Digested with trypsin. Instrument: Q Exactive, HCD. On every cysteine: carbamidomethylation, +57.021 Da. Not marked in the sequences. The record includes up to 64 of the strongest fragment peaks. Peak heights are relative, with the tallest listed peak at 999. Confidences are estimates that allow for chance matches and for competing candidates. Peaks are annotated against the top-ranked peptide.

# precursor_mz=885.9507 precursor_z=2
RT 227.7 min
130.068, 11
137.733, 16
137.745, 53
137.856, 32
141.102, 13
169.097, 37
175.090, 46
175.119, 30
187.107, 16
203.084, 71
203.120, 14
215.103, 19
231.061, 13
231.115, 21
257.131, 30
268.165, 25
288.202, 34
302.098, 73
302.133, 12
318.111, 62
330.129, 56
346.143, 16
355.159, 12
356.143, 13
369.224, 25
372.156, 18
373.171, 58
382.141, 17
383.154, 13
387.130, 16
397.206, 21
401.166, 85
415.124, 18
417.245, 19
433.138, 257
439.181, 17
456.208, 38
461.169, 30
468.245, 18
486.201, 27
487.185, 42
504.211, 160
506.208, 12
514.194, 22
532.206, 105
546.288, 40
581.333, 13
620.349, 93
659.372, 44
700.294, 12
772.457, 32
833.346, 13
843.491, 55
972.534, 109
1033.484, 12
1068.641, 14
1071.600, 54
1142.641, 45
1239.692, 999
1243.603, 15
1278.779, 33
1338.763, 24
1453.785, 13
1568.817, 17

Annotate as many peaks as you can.
y1 +R	175.119
y2 +L	288.202
y3 +E	417.245
y4 +E	546.288
y5 +L	659.372
y6 +L	772.457
y7 +A	843.491
y8 +E	972.534
y9 +V	1071.600
y10 +A	1142.641
y11 +P	1239.692
y11++	620.349
y12 +V	1338.763
y13 +D	1453.785
y14 +D	1568.817
b2 +MA	203.084
b3 +D	318.111
b4 +D	433.138
b5 +V	532.206
b7 +PA	700.294
b4-H2O	415.124
b5-H2O	514.194
a2	175.090
a5	504.211
PA-CO internal	141.102
PA internal	169.097
DV-CO internal	187.107
DV internal	215.103
DD internal	231.061
VPA internal	268.165
ADD internal	302.098
DDV internal	330.129
PAVE internal	397.206
ADDV internal	401.166
PAVEA internal	468.245

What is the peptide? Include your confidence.
MADDVPAVEALLEELR (high)